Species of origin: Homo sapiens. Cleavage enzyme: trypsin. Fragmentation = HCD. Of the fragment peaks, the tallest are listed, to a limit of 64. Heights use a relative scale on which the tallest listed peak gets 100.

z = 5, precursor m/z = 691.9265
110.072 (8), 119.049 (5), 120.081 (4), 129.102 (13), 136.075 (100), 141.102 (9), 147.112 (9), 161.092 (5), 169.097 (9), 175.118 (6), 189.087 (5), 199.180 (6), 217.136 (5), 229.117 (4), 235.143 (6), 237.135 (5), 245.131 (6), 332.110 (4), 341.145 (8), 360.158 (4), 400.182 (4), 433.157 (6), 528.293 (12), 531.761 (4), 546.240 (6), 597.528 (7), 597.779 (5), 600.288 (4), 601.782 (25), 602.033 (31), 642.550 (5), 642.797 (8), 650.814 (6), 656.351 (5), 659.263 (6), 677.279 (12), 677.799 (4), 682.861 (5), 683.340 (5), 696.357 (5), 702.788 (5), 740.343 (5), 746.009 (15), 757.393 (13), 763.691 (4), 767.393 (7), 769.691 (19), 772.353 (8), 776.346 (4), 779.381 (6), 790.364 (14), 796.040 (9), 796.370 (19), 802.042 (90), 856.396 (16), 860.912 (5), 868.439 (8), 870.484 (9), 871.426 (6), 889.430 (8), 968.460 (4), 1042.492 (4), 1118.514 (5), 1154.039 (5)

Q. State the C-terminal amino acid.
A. R, that is, arginine.

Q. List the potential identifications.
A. TSEDIMLVYPAGDQNTYKETHGHTANAAHQR
Reliability: almost certain

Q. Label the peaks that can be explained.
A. [(175.118, "y_1"), (696.357, "y_6"), (767.393, "y_7"), (868.439, "y_8"), (531.761, "y_10++"), (600.288, "y_11++"), (650.814, "y_12++"), (779.381, "y_14++"), (860.912, "y_15++"), (968.460, "y_17++"), (1118.514, "y_20++"), (746.009, "y_20+++"), (1154.039, "y_21++"), (769.691, "y_21+++"), (802.042, "y_22+++"), (856.396, "y_23+++"), (189.087, "b_2"), (433.157, "b_4"), (546.240, "b_5"), (677.279, "b_6"), (790.364, "b_7"), (889.430, "b_8"), (659.263, "b_6-H2O"), (772.353, "b_7-H2O"), (871.426, "b_8-H2O"), (161.092, "a_2"), (141.102, "internal PA-CO"), (169.097, "internal PA"), (217.136, "internal IM-CO"), (229.117, "internal DI"), (245.131, "internal IM"), (332.110, "internal SED"), (341.145, "internal PAGD"), (360.158, "internal DIM"), (110.072, "immonium H"), (136.075, "immonium Y")]